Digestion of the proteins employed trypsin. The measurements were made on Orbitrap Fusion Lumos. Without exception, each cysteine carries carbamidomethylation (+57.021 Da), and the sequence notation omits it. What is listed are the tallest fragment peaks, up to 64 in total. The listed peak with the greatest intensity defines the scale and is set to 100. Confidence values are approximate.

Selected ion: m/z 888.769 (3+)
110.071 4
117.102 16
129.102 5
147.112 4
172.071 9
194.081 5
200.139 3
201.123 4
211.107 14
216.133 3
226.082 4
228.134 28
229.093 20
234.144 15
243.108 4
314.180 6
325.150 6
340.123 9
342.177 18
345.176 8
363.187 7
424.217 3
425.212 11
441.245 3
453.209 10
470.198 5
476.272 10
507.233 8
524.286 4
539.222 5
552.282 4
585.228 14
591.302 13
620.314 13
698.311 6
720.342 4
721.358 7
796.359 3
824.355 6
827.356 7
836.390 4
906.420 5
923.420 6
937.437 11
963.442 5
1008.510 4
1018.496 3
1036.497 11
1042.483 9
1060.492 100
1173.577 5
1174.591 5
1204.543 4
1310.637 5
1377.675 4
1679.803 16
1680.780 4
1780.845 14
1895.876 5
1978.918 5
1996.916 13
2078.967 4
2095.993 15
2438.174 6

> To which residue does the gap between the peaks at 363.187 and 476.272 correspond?
A gap of 113.085 fits leucine or isoleucine (L/I), residue mass 113.084.

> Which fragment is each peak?
147.112  y1
234.144  y2
363.187  y3
476.272  y4
591.302  y5
720.342  y6
906.420  y7
963.442  y8
1060.492  y9
1173.577  y10
1310.637  y11
1679.803  y15
1780.845  y16
1895.876  y17
1996.916  y18
2095.993  y19
228.134  b2
342.177  b3
129.102  y1-H2O
216.133  y2-H2O
345.176  y3-H2O
1042.483  y9-H2O
1978.918  y18-H2O
2078.967  y19-NH3
211.107  b2-NH3
325.150  b3-NH3
552.282  b6-NH3
200.139  a2
314.180  a3
172.071  internal NG
201.123  internal VT
229.093  internal NGG
243.108  internal QN
507.233  internal PASNH
585.228  internal PGWED
620.314  internal PASNHL
698.311  internal PGWEDI
110.071  imm H

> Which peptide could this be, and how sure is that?
VQNGGIVTDTPASNHLPGWEDIESK, confident, 99%

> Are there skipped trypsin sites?
No site was missed.

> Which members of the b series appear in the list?
b2 and b3.

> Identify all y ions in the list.
y1, y2, y3, y4, y5, y6, y7, y8, y9, y10, y11, y15, y16, y17, y18 and y19.

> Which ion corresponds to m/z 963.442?
That peak, m/z 963.442, is y8: the last 8 residues (GWEDIESK), charge 1+.